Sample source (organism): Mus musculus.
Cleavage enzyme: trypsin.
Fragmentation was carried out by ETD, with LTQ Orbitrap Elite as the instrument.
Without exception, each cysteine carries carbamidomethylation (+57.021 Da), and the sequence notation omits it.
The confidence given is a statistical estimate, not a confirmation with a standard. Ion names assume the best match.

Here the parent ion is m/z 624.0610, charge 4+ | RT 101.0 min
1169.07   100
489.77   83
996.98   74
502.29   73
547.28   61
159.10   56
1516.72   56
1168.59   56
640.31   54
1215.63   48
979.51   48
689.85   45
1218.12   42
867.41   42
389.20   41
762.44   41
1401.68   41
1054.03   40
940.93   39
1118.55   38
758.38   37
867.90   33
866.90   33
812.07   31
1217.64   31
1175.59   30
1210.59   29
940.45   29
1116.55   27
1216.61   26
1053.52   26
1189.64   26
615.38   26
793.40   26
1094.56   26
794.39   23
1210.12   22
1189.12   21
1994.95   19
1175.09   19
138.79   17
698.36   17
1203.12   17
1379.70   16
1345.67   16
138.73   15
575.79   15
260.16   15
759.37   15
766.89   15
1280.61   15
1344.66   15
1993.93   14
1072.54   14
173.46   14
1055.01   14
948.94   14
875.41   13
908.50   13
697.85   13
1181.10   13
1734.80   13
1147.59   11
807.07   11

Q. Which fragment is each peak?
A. 159.10 z1 +R | 489.77 z9(2+) | 547.28 z10(2+) +D | 575.79 z11(2+) +G | 640.31 z12(2+) +E | 689.85 z13(2+) +V | 758.38 z14(2+) +H | 866.90 z16(2+) +GC | 940.45 z17(2+) +F | 996.98 z18(2+) +L | 1053.52 z19(2+) +L | 260.16 c2 +EL | 389.20 c3 +E | 502.29 c4 +L | 615.38 c5 +L | 762.44 c6 +F | 979.51 c8 +GC | 1116.55 c9 +H | 1215.63 c10 +V | 1344.66 c11 +E | 1401.68 c12 +G | 1516.72 c13 +D | 794.39 c14(2+) +A | 1168.59 c21(2+) | 908.50 z8+H | 1094.56 z10+H | 1379.70 z13+H | 867.41 z16(2+) M+1 | 1054.03 z19(2+) M+1 | 1345.67 c11 M+1

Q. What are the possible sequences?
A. ELELLFGCHVEGDAAETPPRPR, very strong, 99%

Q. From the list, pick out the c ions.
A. c2, c3, c4, c5, c6, c8, c9, c10, c11, c12, c13, c14 and c21.

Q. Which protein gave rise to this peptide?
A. Dual specificity mitogen-activated protein kinase kinase 1 (Map2k1, P31938), residues 270 to 291.